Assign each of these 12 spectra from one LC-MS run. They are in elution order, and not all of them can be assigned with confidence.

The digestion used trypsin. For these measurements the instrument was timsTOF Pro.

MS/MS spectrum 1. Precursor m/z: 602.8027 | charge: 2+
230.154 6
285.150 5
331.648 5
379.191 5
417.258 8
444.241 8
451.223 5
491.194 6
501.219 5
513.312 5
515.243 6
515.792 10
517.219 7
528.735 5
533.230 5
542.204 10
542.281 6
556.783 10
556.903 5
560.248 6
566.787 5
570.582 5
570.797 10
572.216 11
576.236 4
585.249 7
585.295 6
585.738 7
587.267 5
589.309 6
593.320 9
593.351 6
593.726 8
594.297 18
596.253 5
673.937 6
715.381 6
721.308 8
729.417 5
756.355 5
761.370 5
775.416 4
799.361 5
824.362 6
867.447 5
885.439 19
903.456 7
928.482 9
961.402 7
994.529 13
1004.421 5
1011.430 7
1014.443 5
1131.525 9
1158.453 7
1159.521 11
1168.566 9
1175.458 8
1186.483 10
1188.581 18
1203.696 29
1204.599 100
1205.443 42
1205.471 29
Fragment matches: none
Top candidate: no reliable match

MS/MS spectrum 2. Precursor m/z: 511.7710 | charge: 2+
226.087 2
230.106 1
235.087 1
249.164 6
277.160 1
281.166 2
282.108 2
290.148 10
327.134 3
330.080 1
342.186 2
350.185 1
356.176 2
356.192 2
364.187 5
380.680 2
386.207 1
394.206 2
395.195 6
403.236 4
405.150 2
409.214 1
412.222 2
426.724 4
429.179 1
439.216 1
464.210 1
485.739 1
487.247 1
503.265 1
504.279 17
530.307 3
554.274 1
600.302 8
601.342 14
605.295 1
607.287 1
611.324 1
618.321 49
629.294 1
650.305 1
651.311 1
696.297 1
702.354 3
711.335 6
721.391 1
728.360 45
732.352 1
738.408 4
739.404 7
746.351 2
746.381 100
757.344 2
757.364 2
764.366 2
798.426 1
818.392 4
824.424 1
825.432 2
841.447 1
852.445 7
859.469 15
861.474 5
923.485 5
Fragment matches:
a2	249.164
b2	277.160
y2	290.148
y3-NH3	386.207
y3	403.236
y4-NH3	487.247
precursor-NH3(2+)	503.265
y4	504.279
y5-H2O	600.302
y5	618.321
y6-H2O	728.360
y6	746.381
y7-H2O	841.447
y7	859.469
Top candidate: YIQNTIDR (prob. 0.90)

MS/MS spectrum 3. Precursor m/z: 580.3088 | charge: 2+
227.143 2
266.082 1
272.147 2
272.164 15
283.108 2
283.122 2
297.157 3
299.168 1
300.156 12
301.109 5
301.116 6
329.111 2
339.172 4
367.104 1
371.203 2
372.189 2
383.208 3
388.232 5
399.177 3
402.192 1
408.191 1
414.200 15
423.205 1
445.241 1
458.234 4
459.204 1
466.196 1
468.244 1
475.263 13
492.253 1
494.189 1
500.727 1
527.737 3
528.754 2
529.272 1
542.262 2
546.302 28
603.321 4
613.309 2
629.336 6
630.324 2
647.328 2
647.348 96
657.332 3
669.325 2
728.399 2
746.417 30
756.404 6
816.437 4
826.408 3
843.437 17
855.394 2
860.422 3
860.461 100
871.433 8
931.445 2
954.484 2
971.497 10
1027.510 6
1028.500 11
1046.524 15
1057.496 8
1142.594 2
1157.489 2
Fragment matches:
a3	272.164
int(GEN-H2O)	283.108
b3	300.156
int(GEN)	301.116
int(KNE)	372.189
b4	414.200
y5-H2O	629.336
y5-NH3	630.324
y5	647.328
y6-H2O	728.399
y6	746.417
y7-NH3	843.437
y7	860.461
y8-H2O	971.497
y9-H2O	1028.500
y9	1046.524
Top candidate: IGENVKNEEK (prob. 0.30) or something unlisted (prob. 0.70)

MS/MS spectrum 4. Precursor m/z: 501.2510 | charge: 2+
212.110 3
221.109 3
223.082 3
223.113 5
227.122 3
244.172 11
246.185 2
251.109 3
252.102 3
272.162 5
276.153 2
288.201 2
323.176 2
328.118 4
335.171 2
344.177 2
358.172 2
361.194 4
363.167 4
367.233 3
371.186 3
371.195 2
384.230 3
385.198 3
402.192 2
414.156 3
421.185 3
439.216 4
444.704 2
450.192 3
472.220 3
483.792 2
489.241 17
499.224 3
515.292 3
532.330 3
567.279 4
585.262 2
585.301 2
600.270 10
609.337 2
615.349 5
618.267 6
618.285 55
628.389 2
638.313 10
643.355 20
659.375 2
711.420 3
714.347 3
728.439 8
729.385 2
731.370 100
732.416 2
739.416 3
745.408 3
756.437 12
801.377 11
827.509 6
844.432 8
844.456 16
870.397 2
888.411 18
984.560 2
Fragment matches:
y2	276.153
y3	439.216
y7(2+)	444.704
y4	567.279
y5	638.313
y6	801.377
y7-H2O	870.397
y7	888.411
Top candidate: ISYAQYEK (prob. 0.90)

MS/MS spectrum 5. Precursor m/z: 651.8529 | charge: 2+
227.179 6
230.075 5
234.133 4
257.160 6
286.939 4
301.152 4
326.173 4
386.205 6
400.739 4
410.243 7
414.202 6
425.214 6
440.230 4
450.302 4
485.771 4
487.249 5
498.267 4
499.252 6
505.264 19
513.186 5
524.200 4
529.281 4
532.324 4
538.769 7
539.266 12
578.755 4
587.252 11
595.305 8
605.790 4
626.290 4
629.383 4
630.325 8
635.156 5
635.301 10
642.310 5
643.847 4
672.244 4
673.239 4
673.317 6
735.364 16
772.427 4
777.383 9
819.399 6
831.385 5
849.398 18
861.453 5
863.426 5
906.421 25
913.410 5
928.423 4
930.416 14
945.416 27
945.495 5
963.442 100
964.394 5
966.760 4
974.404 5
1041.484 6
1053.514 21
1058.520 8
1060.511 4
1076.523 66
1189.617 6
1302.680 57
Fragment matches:
b2	227.179
y3-H2O	386.205
y4-H2O	487.249
y4	505.264
y10(2+)	538.769
y11(2+)	595.305
y6	735.364
y7-H2O	831.385
y7	849.398
y8	906.421
y9-H2O	945.416
y9	963.442
y10-H2O	1058.520
y10	1076.523
y11	1189.617
Top candidate: ILIGGNTETEQK (prob. 0.98)

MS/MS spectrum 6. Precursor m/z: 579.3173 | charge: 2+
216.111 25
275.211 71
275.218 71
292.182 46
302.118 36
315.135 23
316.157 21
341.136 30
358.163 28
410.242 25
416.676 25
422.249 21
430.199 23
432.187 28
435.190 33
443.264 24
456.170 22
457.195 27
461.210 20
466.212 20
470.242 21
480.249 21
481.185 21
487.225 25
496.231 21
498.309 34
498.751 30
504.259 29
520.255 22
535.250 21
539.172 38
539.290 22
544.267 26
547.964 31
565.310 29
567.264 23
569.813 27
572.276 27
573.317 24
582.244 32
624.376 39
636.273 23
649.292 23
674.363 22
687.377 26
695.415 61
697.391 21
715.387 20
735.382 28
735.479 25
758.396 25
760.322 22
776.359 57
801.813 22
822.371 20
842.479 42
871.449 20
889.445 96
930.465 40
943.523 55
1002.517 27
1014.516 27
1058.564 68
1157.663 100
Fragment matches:
y2	275.211
b3	316.157
y5	624.376
y6	695.415
y7	842.479
y8	943.523
y9	1058.564
Top candidate: VDTFASVYKK (prob. 0.95)

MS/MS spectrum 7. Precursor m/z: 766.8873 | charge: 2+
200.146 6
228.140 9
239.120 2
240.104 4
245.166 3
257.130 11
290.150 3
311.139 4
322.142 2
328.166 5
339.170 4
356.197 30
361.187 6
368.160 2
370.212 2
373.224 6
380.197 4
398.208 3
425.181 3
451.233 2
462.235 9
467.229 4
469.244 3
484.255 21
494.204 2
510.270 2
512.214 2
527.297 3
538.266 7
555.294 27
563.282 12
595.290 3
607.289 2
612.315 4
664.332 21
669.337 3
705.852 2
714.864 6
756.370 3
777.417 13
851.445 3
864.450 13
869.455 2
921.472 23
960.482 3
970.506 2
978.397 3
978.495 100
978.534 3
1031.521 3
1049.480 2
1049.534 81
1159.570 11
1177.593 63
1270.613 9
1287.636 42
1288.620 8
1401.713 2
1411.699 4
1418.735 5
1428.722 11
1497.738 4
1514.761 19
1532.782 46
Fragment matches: none
Top candidate: unidentified

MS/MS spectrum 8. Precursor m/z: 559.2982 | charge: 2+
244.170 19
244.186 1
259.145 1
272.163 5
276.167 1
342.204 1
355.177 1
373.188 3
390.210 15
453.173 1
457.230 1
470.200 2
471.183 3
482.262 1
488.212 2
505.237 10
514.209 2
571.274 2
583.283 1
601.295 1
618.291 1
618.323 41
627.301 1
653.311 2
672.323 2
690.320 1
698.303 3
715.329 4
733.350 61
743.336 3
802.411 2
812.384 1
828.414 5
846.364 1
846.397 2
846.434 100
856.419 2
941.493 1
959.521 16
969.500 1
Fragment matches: none
Top candidate: no confident match

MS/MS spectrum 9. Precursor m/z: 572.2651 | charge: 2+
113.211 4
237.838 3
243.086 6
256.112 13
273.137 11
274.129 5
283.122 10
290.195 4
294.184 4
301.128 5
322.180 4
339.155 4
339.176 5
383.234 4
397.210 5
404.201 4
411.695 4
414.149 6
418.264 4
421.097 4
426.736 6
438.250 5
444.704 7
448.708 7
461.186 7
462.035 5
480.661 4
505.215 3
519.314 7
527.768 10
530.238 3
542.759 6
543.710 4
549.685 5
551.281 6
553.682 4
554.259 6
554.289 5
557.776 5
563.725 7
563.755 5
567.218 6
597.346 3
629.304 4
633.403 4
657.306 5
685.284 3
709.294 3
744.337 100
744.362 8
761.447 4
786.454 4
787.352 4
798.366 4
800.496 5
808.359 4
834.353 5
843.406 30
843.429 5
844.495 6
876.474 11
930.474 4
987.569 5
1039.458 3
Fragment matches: none
Top candidate: no confident match

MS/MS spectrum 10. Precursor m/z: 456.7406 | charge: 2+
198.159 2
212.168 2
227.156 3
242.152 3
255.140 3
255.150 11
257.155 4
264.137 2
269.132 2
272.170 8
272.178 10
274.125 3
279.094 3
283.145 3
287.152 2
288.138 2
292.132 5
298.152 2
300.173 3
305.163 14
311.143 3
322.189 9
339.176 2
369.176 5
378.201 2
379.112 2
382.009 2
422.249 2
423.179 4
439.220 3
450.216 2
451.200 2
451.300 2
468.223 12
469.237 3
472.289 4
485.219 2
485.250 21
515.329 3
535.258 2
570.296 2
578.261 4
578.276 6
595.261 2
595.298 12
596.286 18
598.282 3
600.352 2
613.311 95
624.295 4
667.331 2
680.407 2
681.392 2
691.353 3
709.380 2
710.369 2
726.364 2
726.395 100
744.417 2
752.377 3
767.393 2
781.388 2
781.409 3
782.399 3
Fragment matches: none
Top candidate: no reliable match

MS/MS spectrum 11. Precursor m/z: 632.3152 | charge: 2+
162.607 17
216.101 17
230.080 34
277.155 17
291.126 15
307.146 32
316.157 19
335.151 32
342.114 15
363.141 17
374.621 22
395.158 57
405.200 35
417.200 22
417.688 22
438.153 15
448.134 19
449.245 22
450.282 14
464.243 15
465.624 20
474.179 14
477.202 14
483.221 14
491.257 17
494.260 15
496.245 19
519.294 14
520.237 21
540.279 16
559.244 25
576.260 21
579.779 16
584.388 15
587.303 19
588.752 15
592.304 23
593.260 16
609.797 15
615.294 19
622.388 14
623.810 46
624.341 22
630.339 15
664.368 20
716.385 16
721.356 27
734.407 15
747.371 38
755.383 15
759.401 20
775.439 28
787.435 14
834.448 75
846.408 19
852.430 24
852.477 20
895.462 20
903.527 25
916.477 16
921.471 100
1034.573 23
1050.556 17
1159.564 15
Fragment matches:
b2	230.080
y2	307.146
y4	519.294
precursor-NH3(2+)	623.810
y6	721.356
y7	834.448
y8	921.471
y9	1034.573
Top candidate: DNLSISDIVC[Carbamidomethyl]K (prob. 0.70) or something unlisted (prob. 0.30)

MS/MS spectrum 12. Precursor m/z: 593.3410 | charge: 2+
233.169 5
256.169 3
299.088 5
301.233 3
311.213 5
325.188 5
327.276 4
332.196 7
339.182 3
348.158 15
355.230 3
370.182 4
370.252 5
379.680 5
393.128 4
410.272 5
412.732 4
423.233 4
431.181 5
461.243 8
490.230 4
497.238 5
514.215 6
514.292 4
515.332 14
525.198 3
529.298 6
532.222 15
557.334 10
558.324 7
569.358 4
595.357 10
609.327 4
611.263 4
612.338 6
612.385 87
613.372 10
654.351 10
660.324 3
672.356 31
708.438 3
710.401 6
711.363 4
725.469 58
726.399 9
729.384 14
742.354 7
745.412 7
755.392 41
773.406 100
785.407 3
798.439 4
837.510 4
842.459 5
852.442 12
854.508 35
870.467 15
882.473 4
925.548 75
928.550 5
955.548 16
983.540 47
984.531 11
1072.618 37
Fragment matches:
int(DLSD)	431.181
b5	557.334
b6-H2O	654.351
b6	672.356
a7	745.412
b7-H2O	755.392
b7	773.406
a8	842.459
b8-H2O	852.442
b8	870.467
a9	955.548
b9	983.540
Top candidate: KIDLSDTPLLA (prob. 0.60) or something unlisted (prob. 0.40)